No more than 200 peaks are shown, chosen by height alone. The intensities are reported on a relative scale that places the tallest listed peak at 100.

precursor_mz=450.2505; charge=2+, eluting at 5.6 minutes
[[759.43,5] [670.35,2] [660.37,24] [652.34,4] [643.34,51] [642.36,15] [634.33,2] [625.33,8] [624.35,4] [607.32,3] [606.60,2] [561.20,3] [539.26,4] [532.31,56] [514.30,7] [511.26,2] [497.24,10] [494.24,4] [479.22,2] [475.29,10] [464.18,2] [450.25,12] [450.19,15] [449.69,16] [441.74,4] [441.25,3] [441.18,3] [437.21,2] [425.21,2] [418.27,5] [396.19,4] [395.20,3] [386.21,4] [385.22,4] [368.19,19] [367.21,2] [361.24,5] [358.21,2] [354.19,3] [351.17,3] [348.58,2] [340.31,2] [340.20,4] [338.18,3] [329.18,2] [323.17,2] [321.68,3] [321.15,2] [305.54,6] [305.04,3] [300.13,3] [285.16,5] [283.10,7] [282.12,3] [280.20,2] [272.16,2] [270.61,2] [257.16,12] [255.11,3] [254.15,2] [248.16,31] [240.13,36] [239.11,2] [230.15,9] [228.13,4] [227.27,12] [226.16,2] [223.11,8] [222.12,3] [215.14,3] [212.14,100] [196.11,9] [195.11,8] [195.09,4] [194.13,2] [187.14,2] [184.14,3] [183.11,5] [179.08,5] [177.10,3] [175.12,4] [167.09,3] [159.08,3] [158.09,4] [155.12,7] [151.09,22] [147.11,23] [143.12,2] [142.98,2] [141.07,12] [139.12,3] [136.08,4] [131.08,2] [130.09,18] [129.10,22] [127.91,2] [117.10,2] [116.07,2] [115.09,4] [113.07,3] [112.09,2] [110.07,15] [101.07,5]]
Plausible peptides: {"GT[-18.0106]VQGGGLTK": "good, 90%"}
Modified residues: dehydration on T2
Formula: C38H66N12O13
Calculated mass: 898.4872 Da
Explained intensity: 67%
Backbone bonds with an ion: 8 of 9
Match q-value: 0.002
Precursor neutral mass: 898.486 Da
Stretches of unproven order: G1-T2
Explained peaks:
101.07  imm(Q)
113.07  a2
129.10  y1-H2O
130.09  y1-NH3
141.07  b2
147.11  y1
155.12  T[-18.0106]V-CO internal
183.11  T[-18.0106]V internal
187.14  LT-CO internal
212.14  a3
215.14  LT internal
222.12  b3-H2O
228.13  VQ internal
230.15  y2-H2O
240.13  b3
248.16  y2
254.15  GLT-H2O internal
272.16  GLT internal
285.16  VQG internal
300.13  QGGG internal
321.68  y7-H2O²⁺
329.18  GGLT internal
340.20  a4
351.17  b4-NH3
361.24  y3
368.19  b4
418.27  y4
425.21  b5
441.25  precursor-H2O²⁺
441.74  precursor-NH3²⁺
450.25  precursor²⁺
475.29  y5
511.26  a7
514.30  y6-H2O
532.31  y6
539.26  b7
624.35  a8
634.33  b8-H2O
642.36  y7-H2O
643.34  y7-NH3
652.34  b8
660.37  y7
759.43  y8

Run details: Peptides were generated by digestion with trypsin. Fragmentation | HCD.